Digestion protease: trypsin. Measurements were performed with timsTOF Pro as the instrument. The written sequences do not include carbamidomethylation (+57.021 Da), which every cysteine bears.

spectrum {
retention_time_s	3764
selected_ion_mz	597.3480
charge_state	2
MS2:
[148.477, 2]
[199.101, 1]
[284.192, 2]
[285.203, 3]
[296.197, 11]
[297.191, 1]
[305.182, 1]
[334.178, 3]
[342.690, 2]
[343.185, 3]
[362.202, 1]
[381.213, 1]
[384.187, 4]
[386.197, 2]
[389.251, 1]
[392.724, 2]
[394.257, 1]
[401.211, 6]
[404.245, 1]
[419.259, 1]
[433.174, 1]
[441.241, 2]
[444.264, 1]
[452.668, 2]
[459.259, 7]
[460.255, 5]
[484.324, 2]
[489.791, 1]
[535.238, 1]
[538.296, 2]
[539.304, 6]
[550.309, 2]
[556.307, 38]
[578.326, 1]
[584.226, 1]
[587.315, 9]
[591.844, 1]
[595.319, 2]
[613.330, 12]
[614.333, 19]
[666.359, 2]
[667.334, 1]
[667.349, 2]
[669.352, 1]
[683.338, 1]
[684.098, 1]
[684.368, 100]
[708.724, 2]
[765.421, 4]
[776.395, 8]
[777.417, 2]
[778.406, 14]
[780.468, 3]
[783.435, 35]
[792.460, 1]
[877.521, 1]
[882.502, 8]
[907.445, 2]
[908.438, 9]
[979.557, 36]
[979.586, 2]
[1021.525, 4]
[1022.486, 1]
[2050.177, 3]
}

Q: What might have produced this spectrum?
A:
1) TIPVVPSVPER: confident, 99%

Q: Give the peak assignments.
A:
| m/z | ion |
|---|---|
| 401.211 | y3 |
| 587.315 | y5 |
| 684.368 | y6 |
| 342.690 | y6^2+ |
| 783.435 | y7 |
| 882.502 | y8 |
| 979.557 | y9 |
| 384.187 | y3-NH3 |
| 666.359 | y6-H2O |
| 334.178 | y6-NH3^2+ |
| 765.421 | y7-H2O |
| 296.197 | internal PVV |
| 381.213 | internal PSVP |
Probably mixed in: GILMYGPPGTGK, 2+, precursor 595.81. Ions: y3 305.182, y4 362.202, y5 459.259, y6 556.307, y7 613.330, y8 776.395